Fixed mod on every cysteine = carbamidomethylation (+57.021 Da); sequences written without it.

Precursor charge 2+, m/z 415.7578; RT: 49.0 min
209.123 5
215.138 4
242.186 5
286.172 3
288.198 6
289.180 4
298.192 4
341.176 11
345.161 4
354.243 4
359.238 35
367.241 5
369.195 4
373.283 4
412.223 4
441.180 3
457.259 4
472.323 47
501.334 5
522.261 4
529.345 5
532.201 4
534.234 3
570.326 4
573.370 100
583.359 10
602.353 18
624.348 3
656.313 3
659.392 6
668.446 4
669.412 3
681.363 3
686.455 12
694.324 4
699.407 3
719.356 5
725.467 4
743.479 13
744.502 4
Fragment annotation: y2+ (288.198); y3+ (359.238); y4+ (472.323); y5+ (573.370); y6+ (686.455); y7+ (743.479); y6-H2O+ (668.446); y7-H2O+ (725.467); b4-H2O+ (341.176); int(LT) (215.138)
Match: SGLTIAIR
Confidence: firm, 99%
Modified residues: none
Formula: C36H67N11O11
Monoisotopic mass: 829.5022 Da
Error: -1.3 ppm
Residues the ladder does not order: I7-R8

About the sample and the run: The biological source of the sample is Flavobacterium johnsoniae. The sample: medium: CYE medium. The peptides result from digestion with trypsin. The measurements were made on timsTOF Pro.